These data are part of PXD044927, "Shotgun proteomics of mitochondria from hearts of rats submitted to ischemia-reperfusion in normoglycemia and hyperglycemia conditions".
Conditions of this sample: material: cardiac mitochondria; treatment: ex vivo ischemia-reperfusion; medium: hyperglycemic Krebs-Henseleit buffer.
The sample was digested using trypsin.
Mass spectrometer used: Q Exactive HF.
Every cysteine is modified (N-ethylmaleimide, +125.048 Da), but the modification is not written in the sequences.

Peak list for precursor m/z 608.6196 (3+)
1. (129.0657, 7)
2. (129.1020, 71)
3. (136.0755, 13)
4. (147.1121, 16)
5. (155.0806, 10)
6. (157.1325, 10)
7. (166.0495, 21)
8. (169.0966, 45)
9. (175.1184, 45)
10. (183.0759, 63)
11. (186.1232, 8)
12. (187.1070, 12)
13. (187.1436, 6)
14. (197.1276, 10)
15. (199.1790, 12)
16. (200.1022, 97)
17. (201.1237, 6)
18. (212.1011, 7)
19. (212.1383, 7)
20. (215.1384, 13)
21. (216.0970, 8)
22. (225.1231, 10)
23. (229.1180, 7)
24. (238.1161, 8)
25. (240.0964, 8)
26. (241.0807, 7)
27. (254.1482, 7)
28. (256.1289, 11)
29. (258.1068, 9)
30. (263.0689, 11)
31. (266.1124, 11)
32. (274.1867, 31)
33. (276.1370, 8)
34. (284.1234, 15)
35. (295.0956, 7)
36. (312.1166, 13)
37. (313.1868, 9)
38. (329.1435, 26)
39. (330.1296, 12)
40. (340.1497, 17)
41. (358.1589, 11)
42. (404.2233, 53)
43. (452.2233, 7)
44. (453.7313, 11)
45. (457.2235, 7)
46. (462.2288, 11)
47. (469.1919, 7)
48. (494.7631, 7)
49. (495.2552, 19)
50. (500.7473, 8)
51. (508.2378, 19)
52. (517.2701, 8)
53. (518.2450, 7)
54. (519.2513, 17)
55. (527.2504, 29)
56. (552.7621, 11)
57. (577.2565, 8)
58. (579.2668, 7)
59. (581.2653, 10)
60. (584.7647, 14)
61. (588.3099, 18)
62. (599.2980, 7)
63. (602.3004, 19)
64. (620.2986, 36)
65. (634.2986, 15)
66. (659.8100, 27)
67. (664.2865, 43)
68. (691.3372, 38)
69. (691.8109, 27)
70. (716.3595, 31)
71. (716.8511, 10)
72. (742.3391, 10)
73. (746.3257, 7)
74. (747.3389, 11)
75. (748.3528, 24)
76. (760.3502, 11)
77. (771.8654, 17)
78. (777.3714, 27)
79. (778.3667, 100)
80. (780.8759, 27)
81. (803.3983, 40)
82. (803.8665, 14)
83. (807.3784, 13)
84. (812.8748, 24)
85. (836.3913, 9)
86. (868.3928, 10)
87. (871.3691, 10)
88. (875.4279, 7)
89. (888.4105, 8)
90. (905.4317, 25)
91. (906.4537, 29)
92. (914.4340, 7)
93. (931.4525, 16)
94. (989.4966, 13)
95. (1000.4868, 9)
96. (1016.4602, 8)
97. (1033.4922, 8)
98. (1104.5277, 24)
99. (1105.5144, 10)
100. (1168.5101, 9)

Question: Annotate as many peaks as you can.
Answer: y1 at 175.12, b2-NH3 at 183.08, b2 at 200.10, int LD-CO at 201.12, int LD at 229.12, int QE-H2O at 240.10, int QE at 258.11, int DM(ox) at 263.07, int M(ox)K at 276.14, b3-NH3 at 312.12, b3 at 329.14, int DVD at 330.13, int ELD-H2O at 340.15, int ELD at 358.16, y4 at 404.22, y9(2+) at 453.73, y10-CH4SO(2+) at 495.26, y10-H2O(2+) at 518.25, y5 at 519.25, y10(2+) at 527.25, y11-CH4SO(2+) at 552.76, y11(2+) at 584.76, y12-CH4SO(2+) at 602.30, y6 at 620.30, y12(2+) at 634.30, y13-CH4SO(2+) at 659.81, y7 at 691.34, y13(2+) at 691.81, y14-CH4SO(2+) at 716.36, y14(2+) at 748.35, y8-H2O at 760.35, y8 at 778.37, y15-CH4SO(2+) at 780.88, y15-H2O(2+) at 803.87, y15(2+) at 812.87, y16-NH3(2+) at 868.39, y9 at 906.45, y10-CH4SO at 989.50, y11-CH4SO at 1104.53

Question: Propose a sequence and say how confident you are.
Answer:
#1 AQELDVDM(ox)KSATDSAAR, near certain, 99%

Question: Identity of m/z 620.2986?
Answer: The peak at m/z 620.2986 comes from y6, that is, the last 6 residues (TDSAAR), charge 1+.

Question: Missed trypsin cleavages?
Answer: Cleavage did not occur after K9; the total is 1.

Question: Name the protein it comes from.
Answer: NADH dehydrogenase [ubiquinone] iron-sulfur protein 8, mitochondrial (Ndufs8, A0A8I6AL00), residues 70 to 86.

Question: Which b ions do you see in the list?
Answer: b2 and b3.